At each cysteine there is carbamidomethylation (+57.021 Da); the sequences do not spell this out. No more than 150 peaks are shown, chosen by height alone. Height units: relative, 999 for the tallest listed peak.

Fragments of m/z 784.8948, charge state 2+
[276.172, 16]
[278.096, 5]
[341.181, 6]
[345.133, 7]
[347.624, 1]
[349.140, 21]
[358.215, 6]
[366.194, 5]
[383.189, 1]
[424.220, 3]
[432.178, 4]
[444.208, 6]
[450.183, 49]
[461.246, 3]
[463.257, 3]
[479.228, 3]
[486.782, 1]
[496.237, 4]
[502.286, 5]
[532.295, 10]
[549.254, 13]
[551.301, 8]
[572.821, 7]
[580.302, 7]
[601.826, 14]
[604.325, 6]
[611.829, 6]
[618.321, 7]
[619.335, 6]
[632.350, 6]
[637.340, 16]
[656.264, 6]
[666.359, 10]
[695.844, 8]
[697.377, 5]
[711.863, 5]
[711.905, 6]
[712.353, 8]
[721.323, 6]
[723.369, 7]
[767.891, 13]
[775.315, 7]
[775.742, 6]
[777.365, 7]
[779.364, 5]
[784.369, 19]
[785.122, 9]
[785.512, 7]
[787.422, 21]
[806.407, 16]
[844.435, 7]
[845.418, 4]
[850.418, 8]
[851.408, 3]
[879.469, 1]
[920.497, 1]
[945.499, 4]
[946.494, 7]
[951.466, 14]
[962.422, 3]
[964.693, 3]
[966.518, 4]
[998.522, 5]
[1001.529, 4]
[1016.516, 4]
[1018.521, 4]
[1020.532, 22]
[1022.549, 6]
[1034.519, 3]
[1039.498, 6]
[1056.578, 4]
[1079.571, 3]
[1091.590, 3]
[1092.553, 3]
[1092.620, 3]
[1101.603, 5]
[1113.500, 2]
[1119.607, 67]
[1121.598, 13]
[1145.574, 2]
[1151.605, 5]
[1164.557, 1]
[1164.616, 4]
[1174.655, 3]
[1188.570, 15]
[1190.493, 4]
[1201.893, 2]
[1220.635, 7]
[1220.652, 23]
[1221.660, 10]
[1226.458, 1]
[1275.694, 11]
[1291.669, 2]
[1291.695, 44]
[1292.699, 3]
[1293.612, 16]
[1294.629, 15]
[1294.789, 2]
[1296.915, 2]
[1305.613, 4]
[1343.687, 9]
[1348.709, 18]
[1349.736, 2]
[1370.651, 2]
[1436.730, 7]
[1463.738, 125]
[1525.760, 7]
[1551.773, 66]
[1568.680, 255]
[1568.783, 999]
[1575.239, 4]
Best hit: FKPSASTSK(+86.04)VTAGDS
How sure: probable
Next best: none
Theoretical neutral mass: 1567.7730 Da; Share of listed intensity explained: 67%; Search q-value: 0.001; Protein's organism: Mus musculus; Precursor neutral mass: 1567.775 Da; Specificity: one end was not made by the enzyme
Explained peaks:
276.172,b2
278.096,y3
349.140,y4
432.178,y5-H2O
444.208,internal PSAST
450.183,y5
502.286,internal TSK(+86.04)V
549.254,y6
551.301,b10-H2O++
601.826,b11-H2O++
618.321,b6
637.340,b12-H2O++
666.359,b13-NH3++
723.369,b14-H2O++
806.407,b8
850.418,y8
951.466,y9
1020.532,b9
1101.603,b10-H2O
1119.607,b10
1220.652,b11
1221.660,b11 isotope
1291.695,b12
1292.699,b12 isotope
1293.612,y13
1348.709,b13
1463.738,b14
1568.783,prec

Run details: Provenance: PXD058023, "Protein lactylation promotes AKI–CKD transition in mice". Species of origin: Mus musculus. Recorded for this sample: material: kidney. The protease used was trypsin. Measurements were performed with timsTOF Pro as the instrument. Where isotope peaks gave a fragment's charge, it was converted to its singly charged m/z.